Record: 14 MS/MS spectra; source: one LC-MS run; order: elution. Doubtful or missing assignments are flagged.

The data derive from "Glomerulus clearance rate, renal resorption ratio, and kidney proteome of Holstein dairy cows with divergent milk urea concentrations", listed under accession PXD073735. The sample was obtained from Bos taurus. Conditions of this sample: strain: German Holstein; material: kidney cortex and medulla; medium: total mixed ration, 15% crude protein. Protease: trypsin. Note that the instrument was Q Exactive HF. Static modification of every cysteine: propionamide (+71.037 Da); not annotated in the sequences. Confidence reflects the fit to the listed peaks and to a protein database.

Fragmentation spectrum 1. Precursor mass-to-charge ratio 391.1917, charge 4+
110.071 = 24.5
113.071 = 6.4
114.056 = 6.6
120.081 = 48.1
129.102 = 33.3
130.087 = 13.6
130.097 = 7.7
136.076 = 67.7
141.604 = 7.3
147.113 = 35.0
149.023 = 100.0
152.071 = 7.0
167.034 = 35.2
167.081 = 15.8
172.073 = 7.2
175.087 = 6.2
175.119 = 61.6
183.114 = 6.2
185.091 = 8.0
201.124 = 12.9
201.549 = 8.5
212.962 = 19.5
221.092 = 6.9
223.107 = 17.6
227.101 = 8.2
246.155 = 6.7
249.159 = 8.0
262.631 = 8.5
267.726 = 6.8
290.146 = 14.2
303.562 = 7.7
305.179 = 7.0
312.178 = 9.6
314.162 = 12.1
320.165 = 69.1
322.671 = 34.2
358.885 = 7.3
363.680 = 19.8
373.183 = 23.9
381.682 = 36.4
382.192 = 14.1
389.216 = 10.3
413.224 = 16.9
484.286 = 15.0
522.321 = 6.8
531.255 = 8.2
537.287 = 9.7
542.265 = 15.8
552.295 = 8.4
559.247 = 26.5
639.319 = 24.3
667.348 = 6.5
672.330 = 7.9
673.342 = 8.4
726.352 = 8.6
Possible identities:
1. GTRDELYSPETHR isolated at M+1 (prob. 0.99)
PTMs: none | Backbone bonds with an ion: 8 of 12 | Protein: Polyamine-transporting ATPase 13A3 (ATP13A3, E1BG26) | Organism: Bos taurus
Labelled peaks: 320.165: y5^2 | 136.076: immonium Y | 175.119: y1 | 559.247: b5 | 110.071: immonium H | 639.319: y5 | 373.183: internal TRD | 363.680: y6^2 | 413.224: y3 | 542.265: y4 | 312.178: y2 | 726.352: y6 | 262.631: y4-18^2 | 531.255: a5 | 672.330: b6

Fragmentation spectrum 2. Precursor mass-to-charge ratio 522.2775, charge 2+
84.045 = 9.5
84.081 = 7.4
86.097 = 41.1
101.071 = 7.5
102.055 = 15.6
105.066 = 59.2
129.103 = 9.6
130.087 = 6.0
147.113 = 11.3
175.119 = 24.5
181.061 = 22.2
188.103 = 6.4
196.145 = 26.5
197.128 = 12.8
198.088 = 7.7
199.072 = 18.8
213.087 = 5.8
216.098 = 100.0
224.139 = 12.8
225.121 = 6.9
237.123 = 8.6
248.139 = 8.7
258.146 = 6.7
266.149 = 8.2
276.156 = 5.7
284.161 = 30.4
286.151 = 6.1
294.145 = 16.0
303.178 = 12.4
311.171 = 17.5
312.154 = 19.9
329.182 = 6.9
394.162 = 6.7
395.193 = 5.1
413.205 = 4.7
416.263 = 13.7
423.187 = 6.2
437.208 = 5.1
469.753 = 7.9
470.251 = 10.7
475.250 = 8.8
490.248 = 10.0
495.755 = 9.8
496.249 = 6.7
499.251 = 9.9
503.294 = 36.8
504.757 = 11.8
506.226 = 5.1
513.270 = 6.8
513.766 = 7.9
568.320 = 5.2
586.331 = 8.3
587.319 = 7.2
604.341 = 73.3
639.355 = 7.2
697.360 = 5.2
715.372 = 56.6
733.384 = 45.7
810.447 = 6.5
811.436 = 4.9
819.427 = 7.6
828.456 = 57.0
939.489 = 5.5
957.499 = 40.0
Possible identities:
1. SQLE[Dehydrated]TSLQR (prob. 0.85)
2. anything else (prob. 0.15)
PTMs: dehydration on E4 | Error: -0.3 ppm | Backbone bonds with an ion: 7 of 8
Labelled peaks: 216.098: b2 | 604.341: y5 | 828.456: y7 | 715.372: y6 | 86.097: immonium L/I | 503.294: y4 | 175.119: y1 | 312.154: b3-17 | 199.072: b2-17 | 311.171: b3-18 | 416.263: y3 | 197.128: internal LE[Dehydrated]-28 | 303.178: y2 | 470.251: y8-17^2 | 84.045: immonium Q-17 | 586.331: y5-18 | 469.753: y8-18^2 | 513.766: precursor-17^2 | 198.088: b2-18 | 101.071: immonium Q | 587.319: y5-17 | 329.182: b3 | 225.121: internal LE[Dehydrated] | 513.270: precursor-18^2 | 810.447: y7-18 | 188.103: a2 | 423.187: b4-17 | 286.151: y2-17 | 213.087: internal E[Dehydrated]T | 939.489: y8-17 | 697.360: y6-18 | 811.436: y7-17 | 413.205: internal LE[Dehydrated]TS

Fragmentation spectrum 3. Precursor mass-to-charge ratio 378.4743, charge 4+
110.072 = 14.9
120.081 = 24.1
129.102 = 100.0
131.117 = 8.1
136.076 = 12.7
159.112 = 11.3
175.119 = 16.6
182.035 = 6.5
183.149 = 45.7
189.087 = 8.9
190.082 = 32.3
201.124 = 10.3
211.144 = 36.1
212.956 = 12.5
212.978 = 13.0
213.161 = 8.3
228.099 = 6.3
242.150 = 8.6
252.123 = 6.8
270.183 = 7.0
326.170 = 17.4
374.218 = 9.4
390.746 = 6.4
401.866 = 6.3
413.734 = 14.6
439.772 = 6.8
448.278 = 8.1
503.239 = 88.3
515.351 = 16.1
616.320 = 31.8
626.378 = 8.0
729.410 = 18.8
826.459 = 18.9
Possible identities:
1. KVDLTKPLIAT[Dehydrated]CR (prob. 0.40)
2. anything else (prob. 0.60)
Labelled peaks: 503.239: y4 | 211.144: b2-17 | 616.320: y5 | 826.459: y7 | 729.410: y6 | 326.170: b3-17 | 175.119: y1 | 413.734: y7^2 | 374.218: precursor-17^4 | 439.772: b8-17^2 | 252.123: y4^2

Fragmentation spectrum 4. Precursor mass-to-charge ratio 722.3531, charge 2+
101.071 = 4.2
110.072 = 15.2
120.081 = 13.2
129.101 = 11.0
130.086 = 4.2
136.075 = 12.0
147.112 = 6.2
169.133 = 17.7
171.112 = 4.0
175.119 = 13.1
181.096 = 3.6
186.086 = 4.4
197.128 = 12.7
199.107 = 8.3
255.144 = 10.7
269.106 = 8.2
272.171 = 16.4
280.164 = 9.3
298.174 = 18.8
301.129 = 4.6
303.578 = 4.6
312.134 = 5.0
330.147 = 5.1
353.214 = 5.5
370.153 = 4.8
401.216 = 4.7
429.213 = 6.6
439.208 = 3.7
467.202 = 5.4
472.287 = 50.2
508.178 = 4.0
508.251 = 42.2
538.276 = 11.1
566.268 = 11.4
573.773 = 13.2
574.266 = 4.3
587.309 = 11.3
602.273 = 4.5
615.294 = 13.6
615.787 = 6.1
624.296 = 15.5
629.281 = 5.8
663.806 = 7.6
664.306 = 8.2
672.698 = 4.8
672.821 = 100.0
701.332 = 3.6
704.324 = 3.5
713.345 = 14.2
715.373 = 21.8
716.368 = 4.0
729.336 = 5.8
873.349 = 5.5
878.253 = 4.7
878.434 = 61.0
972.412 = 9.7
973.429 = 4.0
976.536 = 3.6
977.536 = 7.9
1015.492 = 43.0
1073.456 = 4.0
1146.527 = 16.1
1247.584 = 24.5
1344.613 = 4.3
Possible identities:
1. VPTMHYQDSLPR (prob. 0.99)
PTMs: none | Error: -4.1 ppm | Backbone bonds with an ion: 10 of 11 | Protein: Carnitine O-palmitoyltransferase 2, mitochondrial (CPT2, Q2KJB7) | Organism: Bos taurus
Labelled peaks: 672.821: y11^2 | 878.434: y7 | 472.287: y4 | 1015.492: y8 | 508.251: y8^2 | 1247.584: y10 | 715.373: y6 | 298.174: b3 | 169.133: a2 | 272.171: y2 | 1146.527: y9 | 624.296: y10^2 | 110.072: immonium H | 713.345: precursor-18^2 | 615.294: y10-18^2 | 573.773: y9^2 | 175.119: y1 | 197.128: b2 | 136.075: immonium Y | 566.268: b5 | 587.309: y5 | 538.276: a5 | 255.144: y2-17 | 972.412: b8 | 280.164: b3-18 | 199.107: internal PT | 664.306: y11-17^2 | 269.106: internal MH | 663.806: y11-18^2 | 429.213: b4 | 615.787: y10-17^2 | 729.336: b6 | 467.202: internal PTMH | 330.147: internal PTM | 312.134: internal PTM-18 | 370.153: internal TMH | 301.129: internal HY | 1344.613: y11 | 101.071: immonium Q | 171.112: internal PT-28 | 181.096: internal PT-18

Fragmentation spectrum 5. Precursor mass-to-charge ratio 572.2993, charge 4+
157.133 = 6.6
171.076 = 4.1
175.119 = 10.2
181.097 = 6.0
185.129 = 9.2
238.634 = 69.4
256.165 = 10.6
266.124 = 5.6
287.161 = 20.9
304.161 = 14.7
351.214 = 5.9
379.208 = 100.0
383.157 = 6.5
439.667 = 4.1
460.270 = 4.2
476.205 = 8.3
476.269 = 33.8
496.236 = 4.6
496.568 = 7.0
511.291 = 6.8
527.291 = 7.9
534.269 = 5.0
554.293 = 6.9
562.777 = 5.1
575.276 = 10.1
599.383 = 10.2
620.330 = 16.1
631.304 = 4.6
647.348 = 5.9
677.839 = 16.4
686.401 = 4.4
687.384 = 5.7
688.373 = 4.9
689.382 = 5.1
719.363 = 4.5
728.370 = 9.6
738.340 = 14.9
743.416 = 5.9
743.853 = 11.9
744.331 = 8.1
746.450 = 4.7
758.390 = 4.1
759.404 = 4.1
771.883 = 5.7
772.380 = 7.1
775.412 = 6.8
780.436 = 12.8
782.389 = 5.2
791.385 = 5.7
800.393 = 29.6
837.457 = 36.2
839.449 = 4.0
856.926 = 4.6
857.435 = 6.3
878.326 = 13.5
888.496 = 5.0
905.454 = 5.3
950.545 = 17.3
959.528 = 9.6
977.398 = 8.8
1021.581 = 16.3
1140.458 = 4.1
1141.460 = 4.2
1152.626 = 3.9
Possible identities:
1. HAGLPPLGSTDSMALGPRPGPEK isolated at M+1 (prob. 0.99)
PTMs: none | Backbone bonds with an ion: 15 of 22 | Protein: Multidrug and toxin extrusion protein (SLC47A2, A0A3Q1MWZ9) | Organism: Bos taurus
Labelled peaks: 379.208: b4 | 238.634: b5^2 | 837.457: y8 | 476.269: b5 | 800.393: y16^2 | 287.161: b6^2 | 950.545: y9 | 677.839: y13^2 | 1021.581: y10 | 620.330: y12^2 | 780.436: y7 | 728.370: y14^2 | 185.129: internal AL | 527.291: y5 | 772.380: y15^2 iso1 | 511.291: y10^2 | 157.133: internal AL-28 | 857.435: y17^2 iso1 | 351.214: a4 | 743.416: b8 | 791.385: y16-18^2 | 771.883: y15^2 | 266.124: b3 | 905.454: y18^2 | 856.926: y17^2 | 719.363: y14-18^2 | 686.401: b7 | 1152.626: y11

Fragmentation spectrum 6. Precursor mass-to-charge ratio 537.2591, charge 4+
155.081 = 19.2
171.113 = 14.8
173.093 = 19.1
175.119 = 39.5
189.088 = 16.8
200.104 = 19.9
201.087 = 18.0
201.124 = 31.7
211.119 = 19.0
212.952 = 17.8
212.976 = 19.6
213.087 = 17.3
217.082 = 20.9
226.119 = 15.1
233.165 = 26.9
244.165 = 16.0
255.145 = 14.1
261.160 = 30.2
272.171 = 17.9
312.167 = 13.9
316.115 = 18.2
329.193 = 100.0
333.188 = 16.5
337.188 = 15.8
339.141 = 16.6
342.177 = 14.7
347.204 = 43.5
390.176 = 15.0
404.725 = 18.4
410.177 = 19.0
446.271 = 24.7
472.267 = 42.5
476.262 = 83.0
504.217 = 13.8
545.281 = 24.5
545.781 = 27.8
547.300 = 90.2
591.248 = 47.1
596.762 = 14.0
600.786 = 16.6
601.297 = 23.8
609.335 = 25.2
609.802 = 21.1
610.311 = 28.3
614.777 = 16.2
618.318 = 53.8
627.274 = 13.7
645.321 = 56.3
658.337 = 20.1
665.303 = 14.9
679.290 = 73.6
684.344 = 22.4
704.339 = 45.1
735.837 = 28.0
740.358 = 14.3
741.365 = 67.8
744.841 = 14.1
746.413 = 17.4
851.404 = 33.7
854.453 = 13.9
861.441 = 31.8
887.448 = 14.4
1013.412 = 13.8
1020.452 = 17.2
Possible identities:
1. SEKPNWDYHAEIQAFGPR isolated at M+1 (prob. 0.98)
PTMs: none | Backbone bonds with an ion: 11 of 17 | Protein: Large ribosomal subunit protein mL44 (MRPL44, Q2KIS2) | Organism: Bos taurus
Labelled peaks: 329.193: y3 | 547.300: y5 | 476.262: y4 | 679.290: b11^2 | 175.119: y1 | 735.837: b12^2 | 217.082: b2 | 658.337: y6-17 | 173.093: b3^2 | 272.171: y2 | 1020.452: b8 | 189.088: a2 | 614.777: b10^2 | 255.145: y2-17 | 312.167: y3-17

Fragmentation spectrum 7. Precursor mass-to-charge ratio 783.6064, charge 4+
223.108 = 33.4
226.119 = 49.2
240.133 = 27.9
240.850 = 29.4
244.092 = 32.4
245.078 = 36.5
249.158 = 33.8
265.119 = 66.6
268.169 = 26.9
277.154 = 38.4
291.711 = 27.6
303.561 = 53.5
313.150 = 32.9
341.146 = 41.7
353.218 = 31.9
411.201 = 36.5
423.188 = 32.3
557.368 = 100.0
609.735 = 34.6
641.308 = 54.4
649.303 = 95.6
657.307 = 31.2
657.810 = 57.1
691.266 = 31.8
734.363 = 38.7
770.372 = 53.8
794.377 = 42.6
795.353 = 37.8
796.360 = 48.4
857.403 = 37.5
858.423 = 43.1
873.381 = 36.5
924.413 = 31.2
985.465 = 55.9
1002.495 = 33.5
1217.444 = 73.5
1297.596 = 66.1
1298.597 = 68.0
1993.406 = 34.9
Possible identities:
1. NSMHVDM[Oxidation]ADEAYLIGPAPSQQSYLSMEK isolated at M+3 (prob. 0.35)
2. NSM[Oxidation]HVDMADEAYLIGPAPSQQSYLSMEK isolated at M+3 (prob. 0.20)
3. anything else (prob. 0.45)
The doubt is over which residue is modified.
Labelled peaks (first sequence): 649.303: y11^2 | 1217.444: b11 | 1298.597: y11 iso1 | 1297.596: y11 | 985.465: y8 | 770.372: y6 | 226.119: internal GPA | 857.403: y7 | 313.150: internal PSQ

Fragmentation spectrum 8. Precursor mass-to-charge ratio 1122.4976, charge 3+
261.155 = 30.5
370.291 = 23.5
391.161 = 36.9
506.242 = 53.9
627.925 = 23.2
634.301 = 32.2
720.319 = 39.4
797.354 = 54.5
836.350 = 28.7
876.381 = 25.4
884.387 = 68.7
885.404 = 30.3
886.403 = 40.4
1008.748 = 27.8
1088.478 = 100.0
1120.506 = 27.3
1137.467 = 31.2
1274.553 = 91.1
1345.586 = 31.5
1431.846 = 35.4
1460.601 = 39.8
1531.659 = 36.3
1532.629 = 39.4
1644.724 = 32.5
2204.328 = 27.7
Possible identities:
1. SEFDQIDTSNPNCVVIADAGEGFSYQNMNK isolated at M+1 (prob. 0.85)
2. anything else (prob. 0.15)
PTMs: only the fixed ones | Backbone bonds with an ion: 13 of 29 | Protein: Phospholysine phosphohistidine inorganic pyrophosphate phosphatase (LHPP, Q0VD18) | Organism: Bos taurus
Labelled peaks: 1088.478: y9 | 1274.553: y11 | 884.387: y7 | 797.354: y6 | 506.242: y4 | 1460.601: y13 | 720.319: b6 | 391.161: internal FDQ | 1531.659: y14 | 1644.724: y15 | 634.301: y5 | 1345.586: y12 | 1137.467: b10 | 261.155: y2

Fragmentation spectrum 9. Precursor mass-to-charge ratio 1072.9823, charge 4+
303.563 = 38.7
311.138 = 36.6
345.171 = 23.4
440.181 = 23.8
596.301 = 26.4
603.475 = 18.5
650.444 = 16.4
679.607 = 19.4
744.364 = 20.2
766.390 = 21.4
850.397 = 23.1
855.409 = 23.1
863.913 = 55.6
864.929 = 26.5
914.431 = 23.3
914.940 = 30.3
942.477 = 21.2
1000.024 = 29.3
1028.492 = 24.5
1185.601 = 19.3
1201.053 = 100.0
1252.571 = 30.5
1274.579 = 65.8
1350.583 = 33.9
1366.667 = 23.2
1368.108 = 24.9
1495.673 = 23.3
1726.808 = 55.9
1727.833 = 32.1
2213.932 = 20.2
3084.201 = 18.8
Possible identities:
1. YFEVEEADGNTLWWFGGGCDLTPTYLNQEDAVHFHR isolated at M+1 (prob. 0.80)
2. YFEVEEADGN[Deamidated]TLWWFGGGCDLTPTYLNQEDAVHFHR (prob. 0.10)
Either deamidation, or the instrument picked a heavier isotope.
Protein: Oxygen-dependent coproporphyrinogen-III oxidase, mitochondrial (CPOX, E1BKY9) | Organism: Bos taurus
Labelled peaks (first sequence): 1201.053: y21^2 | 1274.579: y22^2 | 1726.808: y14 | 863.913: y14^2 | 311.138: b2 | 1350.583: b12-18 | 1252.571: y10 | 914.940: y15^2 iso1 | 596.301: y4 | 1028.492: y17^2 | 440.181: b3 | 914.431: y15^2 | 855.409: y14-17^2

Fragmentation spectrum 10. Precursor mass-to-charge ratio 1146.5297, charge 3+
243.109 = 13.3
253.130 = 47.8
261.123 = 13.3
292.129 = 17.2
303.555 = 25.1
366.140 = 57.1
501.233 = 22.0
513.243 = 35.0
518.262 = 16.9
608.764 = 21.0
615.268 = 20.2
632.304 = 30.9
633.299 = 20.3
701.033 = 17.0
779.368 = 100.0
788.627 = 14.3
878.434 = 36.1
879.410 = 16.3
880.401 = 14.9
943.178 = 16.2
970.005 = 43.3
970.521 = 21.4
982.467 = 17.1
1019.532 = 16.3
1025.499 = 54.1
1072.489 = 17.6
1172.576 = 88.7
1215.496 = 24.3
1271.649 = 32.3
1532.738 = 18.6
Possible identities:
1. AGYMSSNTQQFVAAFEDGPYVFFVFNQQDK isolated at M+2 (prob. 0.90)
PTMs: none | Backbone bonds with an ion: 9 of 29 | Protein: Plexin-B2 (PLXNB2, G3X755) | Organism: Bos taurus
Labelled peaks: 779.368: y6 | 1172.576: y9 | 1025.499: y8 | 878.434: y7 | 1271.649: y10 | 632.304: y5 | 1215.496: b11 | 501.233: y4-17 | 615.268: y5-17 | 292.129: b3 | 518.262: y4 | 243.109: internal NQ | 261.123: internal PY

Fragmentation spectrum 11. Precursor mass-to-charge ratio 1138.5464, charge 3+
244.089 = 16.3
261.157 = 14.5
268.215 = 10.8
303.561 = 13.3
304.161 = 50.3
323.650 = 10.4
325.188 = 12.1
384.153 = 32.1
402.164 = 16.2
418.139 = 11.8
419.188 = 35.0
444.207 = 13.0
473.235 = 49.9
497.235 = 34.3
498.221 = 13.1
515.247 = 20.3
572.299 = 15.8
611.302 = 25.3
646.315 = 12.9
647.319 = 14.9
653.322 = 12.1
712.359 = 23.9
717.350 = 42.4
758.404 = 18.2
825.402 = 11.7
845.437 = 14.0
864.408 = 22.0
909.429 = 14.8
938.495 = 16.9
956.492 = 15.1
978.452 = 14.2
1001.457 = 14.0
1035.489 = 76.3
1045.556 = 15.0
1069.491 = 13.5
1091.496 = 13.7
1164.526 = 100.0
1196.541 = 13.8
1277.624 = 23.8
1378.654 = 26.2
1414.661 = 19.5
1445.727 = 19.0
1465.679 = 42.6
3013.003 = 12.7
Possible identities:
1. DNATLLTQVQTTMCENLSTIEGNFANIDER isolated at M+1 (prob. 0.85)
2. anything else (prob. 0.15)
PTMs: only the fixed ones | Backbone bonds with an ion: 14 of 29 | Protein: Dynactin subunit 2 (DCTN2, Q3ZCF0) | Organism: Bos taurus
Labelled peaks: 1164.526: y10 | 1035.489: y9 | 304.161: y2 | 1465.679: y13 | 717.350: y6 | 419.188: y3 | 497.235: b5-18 | 384.153: b4-18 | 1378.654: y12 | 611.302: b6-17 | 712.359: b7-17 | 1277.624: y11 | 864.408: y7 | 515.247: b5 | 938.495: b9-18 | 402.164: b4 | 956.492: b9 | 647.319: y5 iso1 | 978.452: y8 | 498.221: b5-17 | 444.207: internal ENLS | 646.315: y5 | 418.139: internal CEN

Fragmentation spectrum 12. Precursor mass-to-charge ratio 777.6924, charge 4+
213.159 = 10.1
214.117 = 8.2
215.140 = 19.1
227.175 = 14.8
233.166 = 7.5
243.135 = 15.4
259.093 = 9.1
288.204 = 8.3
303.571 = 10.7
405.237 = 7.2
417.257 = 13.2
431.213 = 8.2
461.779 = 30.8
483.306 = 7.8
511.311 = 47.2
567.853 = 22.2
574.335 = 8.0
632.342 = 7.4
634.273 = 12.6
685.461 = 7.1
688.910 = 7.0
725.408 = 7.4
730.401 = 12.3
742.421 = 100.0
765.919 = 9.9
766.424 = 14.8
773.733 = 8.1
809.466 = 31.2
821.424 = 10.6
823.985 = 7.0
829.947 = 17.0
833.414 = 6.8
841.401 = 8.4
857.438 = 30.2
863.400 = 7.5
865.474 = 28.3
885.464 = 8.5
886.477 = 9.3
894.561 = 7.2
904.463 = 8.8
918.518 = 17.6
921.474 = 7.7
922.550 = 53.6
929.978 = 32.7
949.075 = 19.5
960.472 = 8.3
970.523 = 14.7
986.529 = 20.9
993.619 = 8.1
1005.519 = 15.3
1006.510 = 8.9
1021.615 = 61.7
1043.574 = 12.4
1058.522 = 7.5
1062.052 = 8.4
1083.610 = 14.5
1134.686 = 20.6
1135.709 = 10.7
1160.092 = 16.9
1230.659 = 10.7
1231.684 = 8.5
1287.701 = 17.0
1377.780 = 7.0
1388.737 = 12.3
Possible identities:
1. NVLRPGTALVLLEAQAATGFLIDPVENRK isolated at M+2 (prob. 0.99)
PTMs: none | Backbone bonds with an ion: 18 of 28 | Protein: Epiplakin 1 (EPPK1, A0A3Q1LMV9) | Organism: Bos taurus
Labelled peaks: 742.421: y6 | 1021.615: b10 | 922.550: b9 | 511.311: b10^2 | 929.978: y17^2 | 809.466: b8 | 461.779: b9^2 | 857.438: y7 | 865.474: y16^2 | 567.853: b11^2 | 986.529: y18^2 | 1134.686: b11 | 215.140: internal LE-28 | 1287.701: y11 | 829.947: y15^2 | 243.135: internal LE | 227.175: internal LL | 766.424: y21^3 | 970.523: y8 | 1083.610: y9 | 417.257: y3 | 1388.737: y12 | 730.401: y13^2 | 821.424: y15-17^2 | 213.159: internal VL | 765.919: y14^2 | 214.117: b2 | 993.619: a10 | 483.306: b4 | 921.474: y17-17^2 | 725.408: y6-17 | 405.237: b8^2 | 823.985: b16^2 | 688.910: b13^2

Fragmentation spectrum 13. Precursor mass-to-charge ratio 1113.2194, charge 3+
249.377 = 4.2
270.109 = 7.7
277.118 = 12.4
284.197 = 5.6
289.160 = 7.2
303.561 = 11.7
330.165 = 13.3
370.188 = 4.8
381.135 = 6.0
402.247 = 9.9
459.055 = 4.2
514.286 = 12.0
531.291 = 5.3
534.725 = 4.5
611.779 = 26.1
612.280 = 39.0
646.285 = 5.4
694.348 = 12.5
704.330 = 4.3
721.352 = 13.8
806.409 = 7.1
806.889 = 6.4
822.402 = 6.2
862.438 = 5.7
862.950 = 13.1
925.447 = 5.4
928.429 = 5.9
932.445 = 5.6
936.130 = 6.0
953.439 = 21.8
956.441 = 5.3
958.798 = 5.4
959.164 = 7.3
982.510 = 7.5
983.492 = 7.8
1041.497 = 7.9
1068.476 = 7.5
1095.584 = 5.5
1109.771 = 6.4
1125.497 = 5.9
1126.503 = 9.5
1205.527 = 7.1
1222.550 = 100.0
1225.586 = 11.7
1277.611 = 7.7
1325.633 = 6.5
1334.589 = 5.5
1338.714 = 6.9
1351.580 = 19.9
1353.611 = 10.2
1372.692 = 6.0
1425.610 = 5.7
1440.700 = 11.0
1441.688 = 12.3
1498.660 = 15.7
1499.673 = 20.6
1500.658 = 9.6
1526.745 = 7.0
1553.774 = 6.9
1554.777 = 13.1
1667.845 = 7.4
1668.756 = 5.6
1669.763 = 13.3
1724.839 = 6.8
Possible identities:
1. TDLLALDPHSVDYLLGLFEPGDMQYELNR isolated at M+3 (prob. 0.99)
PTMs: none | Backbone bonds with an ion: 17 of 28 | Protein: Alkaline phosphatase, tissue-nonspecific isozyme (ALPL, P09487) | Organism: Bos taurus
Labelled peaks: 1222.550: y10 | 612.280: y10^2 iso1 | 611.779: y10^2 | 953.439: y7 | 1499.673: y12 iso1 | 1351.580: y11 | 1498.660: y12 | 330.165: b3 | 1669.763: y14 iso1 | 1554.777: b14 iso1 | 694.348: y5 | 277.118: internal FE | 514.286: b5 | 1440.700: b13 | 402.247: y3 | 1126.503: y9 iso1 | 270.109: internal PGD | 1068.476: y8 | 289.160: y2 | 1205.527: y10-17 | 1553.774: b14 | 822.402: y6 | 1125.497: y9 | 862.438: b16^2 | 284.197: internal LLG | 1668.756: y14 | 1334.589: y11-17 | 531.291: y4

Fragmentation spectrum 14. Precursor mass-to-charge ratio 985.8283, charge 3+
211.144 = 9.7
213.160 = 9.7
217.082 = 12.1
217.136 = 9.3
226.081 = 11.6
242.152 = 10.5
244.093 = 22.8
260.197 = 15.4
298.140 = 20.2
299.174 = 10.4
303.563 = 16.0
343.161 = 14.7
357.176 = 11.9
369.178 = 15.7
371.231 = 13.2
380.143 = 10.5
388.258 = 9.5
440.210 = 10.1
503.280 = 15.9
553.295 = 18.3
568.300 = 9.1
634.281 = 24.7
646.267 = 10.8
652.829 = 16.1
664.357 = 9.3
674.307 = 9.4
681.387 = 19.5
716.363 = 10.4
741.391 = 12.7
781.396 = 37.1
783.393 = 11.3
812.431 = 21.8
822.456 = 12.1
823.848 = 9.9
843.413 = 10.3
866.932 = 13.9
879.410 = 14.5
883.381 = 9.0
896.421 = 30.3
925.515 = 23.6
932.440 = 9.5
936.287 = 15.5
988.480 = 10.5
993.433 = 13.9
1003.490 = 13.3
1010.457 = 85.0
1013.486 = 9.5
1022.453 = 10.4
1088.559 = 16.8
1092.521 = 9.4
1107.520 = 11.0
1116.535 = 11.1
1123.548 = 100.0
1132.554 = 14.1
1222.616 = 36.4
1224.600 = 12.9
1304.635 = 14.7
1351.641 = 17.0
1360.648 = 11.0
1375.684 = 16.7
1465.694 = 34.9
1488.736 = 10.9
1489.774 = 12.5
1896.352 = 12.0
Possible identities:
1. MLKPAEAALYTDALNEVINDFMDQLK isolated at M+2 (prob. 0.98)
PTMs: none | Backbone bonds with an ion: 15 of 25 | Protein: Cytochrome P450 family 27 subfamily A member 1 (CYP27A1, F6QQE8) | Organism: Bos taurus
Labelled peaks: 1123.548: y9 | 1010.457: y8 | 781.396: y6 | 1222.616: y10 | 1465.694: y12 | 896.421: y7 | 925.515: b9 | 244.093: internal NE | 812.431: b8 | 298.140: internal PAE | 553.295: internal PAEAAL | 1351.641: y11 | 1375.684: b13 | 652.829: b12^2 | 503.280: y4 | 369.178: internal PAEA | 260.197: y2 | 343.161: internal NEV | 1304.635: b12 | 993.433: y8-17 | 371.231: y3-17 | 741.391: b7 | 217.082: internal TD | 357.176: internal LNE | 226.081: internal NE-18 | 380.143: internal YTD | 440.210: internal PAEAA | 213.160: internal VI | 388.258: y3 | 217.136: a2